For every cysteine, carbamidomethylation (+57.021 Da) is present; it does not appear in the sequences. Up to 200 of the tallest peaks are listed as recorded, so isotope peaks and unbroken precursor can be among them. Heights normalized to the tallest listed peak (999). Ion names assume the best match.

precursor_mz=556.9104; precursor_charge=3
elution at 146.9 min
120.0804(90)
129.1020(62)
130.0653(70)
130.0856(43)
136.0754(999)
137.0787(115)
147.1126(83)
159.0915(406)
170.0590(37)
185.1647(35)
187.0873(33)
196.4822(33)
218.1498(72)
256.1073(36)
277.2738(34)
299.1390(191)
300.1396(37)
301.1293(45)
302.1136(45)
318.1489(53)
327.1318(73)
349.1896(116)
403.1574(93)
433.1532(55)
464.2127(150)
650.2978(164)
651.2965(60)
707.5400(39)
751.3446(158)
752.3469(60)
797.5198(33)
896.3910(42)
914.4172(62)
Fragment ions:
* 147.1126 = y1 +K
* 218.1498 = y2 +A
* 349.1896 = y3 +M
* 464.2127 = y4 +D
* 650.2978 = y5 +W
* 751.3446 = y6 +T
* 914.4172 = y7 +Y
* 327.1318 = b2 +YY
* 129.1020 = y1-H2O
* 130.0856 = y1-NH3
* 896.3910 = y7-H2O
* 299.1390 = a2
* 301.1293 = WGG internal
* 302.1136 = WD internal
* 403.1574 = TWD internal
* 433.1532 = WDM internal
* 136.0754 = immonium Y
* 159.0915 = immonium W
* 137.0787 = immonium Y 13C
* 300.1396 = a2 13C
* 651.2965 = y5 13C
* 752.3469 = y6 13C
Peptide call: YYWGGQYTWDMAK (confidence 99%)
Formula: C80H101N17O21S
Calculated monoisotopic mass: 1667.7079 Da
Precursor mass error: +0.9 ppm
Backbone bonds with an ion: 8 of 12
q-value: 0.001
Neutral mass: 1667.709 Da

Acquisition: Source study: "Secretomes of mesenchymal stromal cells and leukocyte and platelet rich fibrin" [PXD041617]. Sample from Homo sapiens. The sample: material: L-PRF conditioned medium; extract: conditioned medium, 3 kDa ultrafiltration. The enzyme used for digestion was trypsin. These are HCD spectra acquired on LTQ Orbitrap Elite.